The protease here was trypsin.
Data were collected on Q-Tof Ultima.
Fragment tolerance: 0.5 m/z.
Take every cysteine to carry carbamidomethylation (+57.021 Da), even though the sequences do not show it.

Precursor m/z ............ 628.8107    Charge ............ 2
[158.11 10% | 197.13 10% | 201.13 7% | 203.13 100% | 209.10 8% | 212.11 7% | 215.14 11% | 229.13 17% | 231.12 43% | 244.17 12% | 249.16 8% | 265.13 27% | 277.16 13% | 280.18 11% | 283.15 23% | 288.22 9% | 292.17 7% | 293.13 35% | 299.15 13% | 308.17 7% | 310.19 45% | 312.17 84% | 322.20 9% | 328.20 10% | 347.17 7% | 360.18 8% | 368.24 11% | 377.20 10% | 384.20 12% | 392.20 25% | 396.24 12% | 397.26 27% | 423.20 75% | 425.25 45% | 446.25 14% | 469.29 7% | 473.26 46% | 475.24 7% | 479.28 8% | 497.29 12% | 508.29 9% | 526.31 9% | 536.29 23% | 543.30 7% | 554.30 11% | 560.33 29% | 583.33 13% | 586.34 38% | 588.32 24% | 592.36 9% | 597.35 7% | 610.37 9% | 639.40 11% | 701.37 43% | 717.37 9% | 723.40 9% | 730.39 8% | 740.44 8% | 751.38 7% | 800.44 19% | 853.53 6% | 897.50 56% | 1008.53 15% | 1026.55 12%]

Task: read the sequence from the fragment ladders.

The precursor ion at m/z 628.8107 carries charge 2+, so its neutral mass is 1255.607 Da.

y series from the C-terminal end, starting value H2O + H+ (19.018):
y2 310.19: +291.17 = possibly C(+57.02) + M, or K/Q + Y (order not shown)
y3 473.26: +163.07 = Y
y4 586.34: +113.08 = L/I
y5 701.37: +115.03 = D
y6 800.44: +99.07 = V
y7 897.50: +97.06 = P
y8 1026.55: +129.05 = E
Whole peptide (MH+) minus the last y ion: 230.06 = possibly D + D, or E + T, or M + V (order not shown)

Beginning at a proton (1.007), read the b ions from the N-terminus:
b2 231.12: +230.11 = possibly D + D, or E + T, or M + V (order not shown)
b3 360.18: +129.06 = E

So far the sequence reads {230.11}EPVDLY{291.17}, with masses in place of the unread parts. L is written for L/I.

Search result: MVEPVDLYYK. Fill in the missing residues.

MV accounts for the 230.11 gap (calc. 230.109).
YK accounts for the 291.17 gap (calc. 291.158).
Total: 1255.616 Da calculated, 1255.607 Da from the precursor.

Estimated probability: 0.99
Peaks accounted for:
a2	203.13
b2	231.12
y2-H2O	292.17
y2-NH3	293.13
y2	310.19
b3	360.18
y3	473.26
y4	586.34
y5	701.37
y6	800.44
y7	897.50
y8-H2O	1008.53
y8	1026.55